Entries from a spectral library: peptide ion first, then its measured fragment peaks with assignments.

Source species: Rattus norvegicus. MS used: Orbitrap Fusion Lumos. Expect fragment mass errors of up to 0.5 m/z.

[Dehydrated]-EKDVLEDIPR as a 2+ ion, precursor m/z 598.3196
129.10 58
130.04 22
136.04 25
159.10 23
175.11 29 y1
183.10 25
185.06 16
187.11 22
197.15 22
199.14 24
209.11 19
221.06 20
222.07 15
240.10 60 b2
255.14 28 y2-NH3
257.97 23
272.17 43 y2
337.19 26 b3-H2O
341.94 16
353.00 23
355.07 53 b3
356.38 19
358.11 17
365.76 18
379.24 17
385.27 65 y3
399.09 20
400.77 25
416.57 24
426.11 44
428.46 16
430.42 22
437.20 15 b4-NH3
447.55 18
454.04 33 b4
459.56 18
464.27 21
466.13 23
468.23 23
476.20 16
500.09 36 y4
503.95 20
517.28 21
522.34 17
539.22 16
548.19 23
555.78 24
560.57 21
561.31 21
567.32 23 b5
580.38 15
586.73 17
609.67 16
629.31 60 y5
644.85 23
647.85 17
687.44 18
742.28 100 y6
743.30 24 y6+i
783.76 16
841.42 24 y7
903.24 16
905.21 19
956.30 22
Est. probability: 0.99